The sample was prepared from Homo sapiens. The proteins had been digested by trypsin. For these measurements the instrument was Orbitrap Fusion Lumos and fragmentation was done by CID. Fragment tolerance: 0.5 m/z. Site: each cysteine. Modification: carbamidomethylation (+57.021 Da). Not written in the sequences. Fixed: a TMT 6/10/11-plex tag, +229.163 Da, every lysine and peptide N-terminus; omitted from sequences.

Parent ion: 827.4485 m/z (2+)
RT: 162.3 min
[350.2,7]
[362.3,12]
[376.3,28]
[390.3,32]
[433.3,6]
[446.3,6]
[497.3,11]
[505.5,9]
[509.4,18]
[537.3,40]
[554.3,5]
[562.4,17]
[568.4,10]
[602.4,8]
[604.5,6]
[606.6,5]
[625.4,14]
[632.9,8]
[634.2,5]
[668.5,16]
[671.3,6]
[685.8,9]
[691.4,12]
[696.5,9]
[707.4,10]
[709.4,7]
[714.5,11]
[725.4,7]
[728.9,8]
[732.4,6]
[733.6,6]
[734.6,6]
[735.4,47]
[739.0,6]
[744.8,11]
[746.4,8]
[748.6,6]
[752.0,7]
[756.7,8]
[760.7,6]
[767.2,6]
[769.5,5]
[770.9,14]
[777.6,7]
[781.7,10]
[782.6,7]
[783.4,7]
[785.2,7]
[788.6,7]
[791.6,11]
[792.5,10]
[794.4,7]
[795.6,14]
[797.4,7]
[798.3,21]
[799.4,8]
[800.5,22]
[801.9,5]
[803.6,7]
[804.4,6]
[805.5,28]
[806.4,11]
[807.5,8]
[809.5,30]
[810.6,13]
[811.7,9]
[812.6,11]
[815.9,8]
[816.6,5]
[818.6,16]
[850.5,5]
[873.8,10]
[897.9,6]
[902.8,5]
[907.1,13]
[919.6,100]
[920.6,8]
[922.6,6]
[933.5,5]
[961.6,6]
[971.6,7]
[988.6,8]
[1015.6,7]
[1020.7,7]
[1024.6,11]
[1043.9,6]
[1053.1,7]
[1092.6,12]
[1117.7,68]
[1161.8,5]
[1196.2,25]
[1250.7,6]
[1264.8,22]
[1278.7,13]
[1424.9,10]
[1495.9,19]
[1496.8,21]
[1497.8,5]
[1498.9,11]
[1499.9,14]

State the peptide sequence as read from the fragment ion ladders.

The precursor sits at m/z 827.4485 with charge 2+, so the neutral mass is 1652.882 Da.

y series, C-terminal residue first, counted from water plus a proton (19.018):
y1 376.3: +357.3 = K(+229.16)
y2 562.4: +186.1 = W
y3 725.4: +163.0 = Y
y5 919.6: +194.2 = a gap that could be G + H, or P + P
y6 1020.7: +101.1 = T
y7 1117.7: +97.0 = P
y8 1264.8: +147.1 = F
Whole peptide (MH+) minus the last y ion: 389.1 = C(+57.02) with the terminal +229.16

In the b series, reading runs from the N-terminus and begins at a proton (1.007):
b1 390.3: +389.3 = C(+57.02) with the terminal +229.16
b2 537.3: +147.0 = F
b4 735.4: +198.1 = a gap that could be P + T, or V + V
b? 1092.6: +357.2 = tentatively K(+229.16)
b? 1278.7: +186.1 = W
Gap from the last b ion to MH+ - H2O: 357.2 = K(+229.16)

Partial sequence: CFPT<194.2>YWK.

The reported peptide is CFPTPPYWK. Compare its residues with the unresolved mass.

- PP: calculated 194.106, observed 194.2
Calculated mass 1652.879 Da; observed 1652.882 Da.

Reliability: 99%
Matched peaks: a1 362.3; y1 376.3; b1 390.3; a2 509.4; b2 537.3; y2 562.4; y8^2+ 632.9; y3-H2O or a4 707.4; y3 725.4; b4 735.4; y4-NH3 805.5; y4-NH3 iso1 806.4; precursor-H2O^2+ 818.6; y5 919.6; y5 iso1 920.6; y6 1020.7; b7 1092.6; y7 1117.7; a8 1250.7; y8 1264.8; b8 1278.7